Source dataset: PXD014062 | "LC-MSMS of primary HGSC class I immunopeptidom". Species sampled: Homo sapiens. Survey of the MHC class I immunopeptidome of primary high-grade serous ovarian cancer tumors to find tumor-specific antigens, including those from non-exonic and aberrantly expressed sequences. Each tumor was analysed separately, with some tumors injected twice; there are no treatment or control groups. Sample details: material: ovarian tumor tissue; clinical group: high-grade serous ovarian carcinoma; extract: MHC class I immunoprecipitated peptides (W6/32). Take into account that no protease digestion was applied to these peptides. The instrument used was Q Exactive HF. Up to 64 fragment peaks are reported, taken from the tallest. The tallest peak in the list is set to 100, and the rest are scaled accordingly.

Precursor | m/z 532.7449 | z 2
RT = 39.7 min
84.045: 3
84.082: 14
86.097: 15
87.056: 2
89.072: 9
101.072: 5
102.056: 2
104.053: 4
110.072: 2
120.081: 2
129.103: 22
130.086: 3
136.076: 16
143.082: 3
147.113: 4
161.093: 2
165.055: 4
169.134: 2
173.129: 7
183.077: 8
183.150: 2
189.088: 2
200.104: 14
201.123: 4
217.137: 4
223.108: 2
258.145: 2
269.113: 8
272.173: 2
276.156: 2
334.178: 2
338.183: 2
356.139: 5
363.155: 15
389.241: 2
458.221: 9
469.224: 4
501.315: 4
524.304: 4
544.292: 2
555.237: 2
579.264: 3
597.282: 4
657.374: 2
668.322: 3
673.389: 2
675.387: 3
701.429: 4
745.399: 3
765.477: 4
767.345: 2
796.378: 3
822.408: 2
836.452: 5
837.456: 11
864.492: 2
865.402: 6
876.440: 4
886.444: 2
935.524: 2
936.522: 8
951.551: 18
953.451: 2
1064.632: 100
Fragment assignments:
* 269.113 = y2
* 865.402 = y7
* 200.104 = b2
* 555.237 = b5
* 668.322 = b6
* 796.378 = b7
* 183.077 = b2-NH3
* 84.045 = Q-NH3 immonium
* 86.097 = L/I immonium
* 101.072 = Q immonium
* 104.053 = M immonium
* 110.072 = H immonium
* 136.076 = Y immonium
Top candidate: AQMSHLQSY [0.98]
Chemical formula: C45H69N13O15S | Mass error: -0.4 ppm | Matched intensity: 21% | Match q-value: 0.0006 | From protein: Signal transducing adapter molecule 1 (STAM, Q92783) | Protein positions: 420-428 | Protein's organism: Homo sapiens | Order not shown by the fragments: A1-Q2, M3-H5, S8-Y9